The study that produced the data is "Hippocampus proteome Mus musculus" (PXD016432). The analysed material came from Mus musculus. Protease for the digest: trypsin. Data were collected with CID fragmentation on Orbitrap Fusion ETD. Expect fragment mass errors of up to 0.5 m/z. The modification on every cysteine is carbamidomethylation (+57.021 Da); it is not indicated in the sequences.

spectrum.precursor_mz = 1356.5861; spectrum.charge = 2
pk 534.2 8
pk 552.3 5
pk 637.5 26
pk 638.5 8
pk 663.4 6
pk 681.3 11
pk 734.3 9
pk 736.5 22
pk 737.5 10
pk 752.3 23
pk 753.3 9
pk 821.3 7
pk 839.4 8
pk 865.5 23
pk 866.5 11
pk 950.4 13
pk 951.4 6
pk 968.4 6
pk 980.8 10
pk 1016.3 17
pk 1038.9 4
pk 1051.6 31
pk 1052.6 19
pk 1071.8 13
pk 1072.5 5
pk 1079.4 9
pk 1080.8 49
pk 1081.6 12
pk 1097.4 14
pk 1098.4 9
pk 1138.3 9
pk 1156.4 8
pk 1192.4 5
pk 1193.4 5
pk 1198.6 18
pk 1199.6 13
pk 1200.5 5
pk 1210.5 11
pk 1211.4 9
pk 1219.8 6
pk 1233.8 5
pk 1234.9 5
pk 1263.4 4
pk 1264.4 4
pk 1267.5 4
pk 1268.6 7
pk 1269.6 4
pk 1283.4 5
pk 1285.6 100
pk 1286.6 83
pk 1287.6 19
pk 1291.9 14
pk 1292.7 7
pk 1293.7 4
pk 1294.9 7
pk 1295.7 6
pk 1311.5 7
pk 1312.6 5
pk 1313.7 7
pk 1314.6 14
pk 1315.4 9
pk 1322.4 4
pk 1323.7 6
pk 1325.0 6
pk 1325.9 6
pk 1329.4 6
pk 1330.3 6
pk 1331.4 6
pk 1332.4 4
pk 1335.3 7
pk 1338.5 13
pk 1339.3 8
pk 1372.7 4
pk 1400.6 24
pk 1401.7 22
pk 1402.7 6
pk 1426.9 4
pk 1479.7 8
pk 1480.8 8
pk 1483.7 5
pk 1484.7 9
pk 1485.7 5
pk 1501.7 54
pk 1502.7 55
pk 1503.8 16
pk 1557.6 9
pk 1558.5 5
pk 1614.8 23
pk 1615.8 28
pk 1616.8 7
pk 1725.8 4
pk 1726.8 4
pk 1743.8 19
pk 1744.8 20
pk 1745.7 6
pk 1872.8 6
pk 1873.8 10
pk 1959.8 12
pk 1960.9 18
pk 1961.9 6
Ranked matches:
1. [Carbamyl]-SGSYDEASEEITDSFWEVGNYKR, 0.75
2. another sequence or form, 0.25
Measured neutral mass: 2711.158 Da
Fragment ions: 637.5 (y5) | 736.5 (y6) | 865.5 (y7) | 1051.6 (y8) | 1198.6 (y9) | 1285.6 (y10) | 1400.6 (y11) | 1501.7 (y12) | 1614.8 (y13) | 1743.8 (y14) | 1872.8 (y15) | 1959.8 (y16) | 1080.8 (y18++) | 1098.4 (b10) | 1268.6 (y10-NH3) | 1483.7 (y12-H2O) | 1484.7 (y12-NH3) | 1725.8 (y14-H2O) | 638.5 (y5 M+1) | 737.5 (y6 M+1) | 866.5 (y7 M+1) | 1052.6 (y8 M+1) | 1199.6 (y9 M+1) | 1269.6 (y10-NH3 M+1) | 1286.6 (y10 M+1) | 1401.7 (y11 M+1) | 1485.7 (y12-NH3 M+1) | 1502.7 (y12 M+1) | 1615.8 (y13 M+1) | 1744.8 (y14 M+1)